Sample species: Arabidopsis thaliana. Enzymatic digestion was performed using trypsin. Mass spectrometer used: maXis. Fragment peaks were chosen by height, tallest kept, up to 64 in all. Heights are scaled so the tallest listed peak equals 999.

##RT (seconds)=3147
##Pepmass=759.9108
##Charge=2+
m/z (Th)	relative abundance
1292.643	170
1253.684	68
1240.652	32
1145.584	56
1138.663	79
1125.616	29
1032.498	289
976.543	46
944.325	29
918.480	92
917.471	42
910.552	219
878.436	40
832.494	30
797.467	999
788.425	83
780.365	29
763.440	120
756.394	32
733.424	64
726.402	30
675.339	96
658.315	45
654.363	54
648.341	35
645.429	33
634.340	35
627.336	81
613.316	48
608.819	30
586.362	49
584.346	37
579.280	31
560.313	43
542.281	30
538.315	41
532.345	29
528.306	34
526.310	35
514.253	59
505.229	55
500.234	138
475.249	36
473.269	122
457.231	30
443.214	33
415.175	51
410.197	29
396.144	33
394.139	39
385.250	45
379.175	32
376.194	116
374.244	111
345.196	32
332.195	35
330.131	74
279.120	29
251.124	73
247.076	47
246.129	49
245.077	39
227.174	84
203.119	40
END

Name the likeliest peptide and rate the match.
IIFIDEIDAIGGSR, probability 99%

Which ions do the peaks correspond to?
y10 at 1032.498, y12 at 1292.643, y4 at 376.194, b3 at 374.244, y7 at 675.339, b2 at 227.174, y8 at 788.425, y11 at 1145.584, int. FIDE at 505.229, y7-NH3 at 658.315, y6 at 560.313, y9 at 917.471, b5-H2O at 584.346, b10-H2O at 1125.616

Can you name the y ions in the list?
y4, y6, y7, y8, y9, y10, y11 and y12.